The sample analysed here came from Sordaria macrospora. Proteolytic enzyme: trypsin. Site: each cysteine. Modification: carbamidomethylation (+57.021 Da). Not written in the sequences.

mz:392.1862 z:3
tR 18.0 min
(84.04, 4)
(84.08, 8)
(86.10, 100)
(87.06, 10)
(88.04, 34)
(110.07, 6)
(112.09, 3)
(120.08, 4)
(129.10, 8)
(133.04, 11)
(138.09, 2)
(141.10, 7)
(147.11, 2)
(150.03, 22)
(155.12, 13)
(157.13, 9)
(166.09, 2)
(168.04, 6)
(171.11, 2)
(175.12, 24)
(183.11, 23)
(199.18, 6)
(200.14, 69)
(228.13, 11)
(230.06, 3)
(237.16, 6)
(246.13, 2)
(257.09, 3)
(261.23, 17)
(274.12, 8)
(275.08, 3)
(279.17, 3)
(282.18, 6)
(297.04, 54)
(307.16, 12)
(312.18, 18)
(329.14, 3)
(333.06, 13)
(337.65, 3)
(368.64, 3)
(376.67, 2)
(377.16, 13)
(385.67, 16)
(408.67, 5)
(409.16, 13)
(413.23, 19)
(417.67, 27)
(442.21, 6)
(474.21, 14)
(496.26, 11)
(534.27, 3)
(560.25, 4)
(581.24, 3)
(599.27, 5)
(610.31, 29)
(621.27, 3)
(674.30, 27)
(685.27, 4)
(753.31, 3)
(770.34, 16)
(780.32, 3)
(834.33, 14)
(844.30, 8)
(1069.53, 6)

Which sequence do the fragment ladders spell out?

The uncharged mass of the precursor at m/z 392.1862 (3+) is 1173.537 Da.

y ions in order from the C-terminus, measured from water plus a proton (19.018):
y1 175.12: +156.10 = R
y2 312.18: +137.06 = H
y3 413.23: +101.05 = T
y4 560.25: +147.02 = M(+15.99)
y5 674.30: +114.05 = N
y6 834.33: +160.03 = C(+57.02)
Interval from the last y ion to the full peptide (MH+): 340.21 = an unread stretch

Combined: {340.21}CNM[Oxidation]THR. These steps give only the mass of each gap.

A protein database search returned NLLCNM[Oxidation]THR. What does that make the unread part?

- NLL: calculated 340.211, observed 340.21
Whole peptide: calculated 1173.538 Da, measured 1173.537.

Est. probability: 99%
What each peak is: 86.10 imm. L/I, 87.06 a1, 110.07 imm. H, 112.09 imm. R-NH3, 133.04 imm. C(cam), 175.12 y1, 200.14 a2, 228.13 b2, 246.13 int(LC-CO), 274.12 int(LC), 275.08 int(CN), 312.18 y2, 329.14 y5-NH3(2+), 337.65 y5(2+), 385.67 y6-CH4SO(2+), 408.67 y6-H2O(2+), 409.16 y6-NH3(2+), 413.23 y3, 417.67 y6(2+), 442.21 y7-CH4SO(2+), 474.21 y7(2+), 496.26 y4-CH4SO, 560.25 y4, 610.31 y5-CH4SO, 674.30 y5, 770.34 y6-CH4SO, 834.33 y6